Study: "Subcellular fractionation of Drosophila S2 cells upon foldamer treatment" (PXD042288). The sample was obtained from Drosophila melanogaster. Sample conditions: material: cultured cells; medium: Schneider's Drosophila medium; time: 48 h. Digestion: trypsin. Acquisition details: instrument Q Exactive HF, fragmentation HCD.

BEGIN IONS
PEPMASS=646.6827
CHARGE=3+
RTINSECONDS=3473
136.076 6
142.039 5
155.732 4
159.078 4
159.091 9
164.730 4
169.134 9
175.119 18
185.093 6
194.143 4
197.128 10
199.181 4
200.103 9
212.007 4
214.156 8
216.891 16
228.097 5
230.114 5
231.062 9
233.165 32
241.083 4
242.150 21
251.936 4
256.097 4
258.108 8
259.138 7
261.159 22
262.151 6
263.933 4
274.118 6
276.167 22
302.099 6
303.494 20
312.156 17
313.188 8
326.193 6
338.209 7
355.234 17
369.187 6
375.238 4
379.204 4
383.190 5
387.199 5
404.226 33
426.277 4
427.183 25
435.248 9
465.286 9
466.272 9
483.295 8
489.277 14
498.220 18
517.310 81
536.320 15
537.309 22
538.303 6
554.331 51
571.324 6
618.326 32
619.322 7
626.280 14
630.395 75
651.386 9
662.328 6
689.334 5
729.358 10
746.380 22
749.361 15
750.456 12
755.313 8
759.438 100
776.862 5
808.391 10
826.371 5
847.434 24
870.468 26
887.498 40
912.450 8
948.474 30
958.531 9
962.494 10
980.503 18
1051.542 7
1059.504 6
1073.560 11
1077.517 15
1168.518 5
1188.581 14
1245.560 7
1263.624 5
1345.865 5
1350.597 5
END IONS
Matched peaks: y6 (759.438) | y4 (517.310) | y5 (630.395) | b5 (554.331) | y7 (887.498) | y3 (404.226) | y7-NH3 (870.468) | int(PVDD) (427.183) | b5-NH3 (537.309) | y2 (276.167) | b2 (242.150) | b9 (980.503) | y1 (175.119) | int(PVDDA) (498.220) | b3 (355.234) | int(PVD) (312.156) | b5-H2O (536.320) | y10 (1188.581) | int(PVDDAQ) (626.280) | b7 (750.456) | y9 (1073.560) | b9-H2O (962.494) | int(PV) (197.128) | b4-H2O (465.286) | int(QA) (200.103) | y7-H2O^2+ (435.248) | b4-NH3 (466.272) | y8 (958.531) | b6 (651.386) | int(PV-CO) (169.134) | int(DD) (231.062) | a2 (214.156) | int(QE) (258.108) | int(LQA) (313.188) | b4 (483.295) | b10 (1051.542) | b3-NH3 (338.209) | y2-NH3 (259.138) | int(DDA) (302.099) | y3-NH3 (387.199) | int(QT) (230.114)
Peptide: QLLQAPVDDAQEILQTR
How sure: 0.99
Modified residues: none | Calculated mass: 1937.0218 Da | Precursor mass error: +2.3 ppm | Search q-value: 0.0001 | Species: Drosophila melanogaster | Neutral mass: 1937.026 Da | Order taken from the database: Q1-L2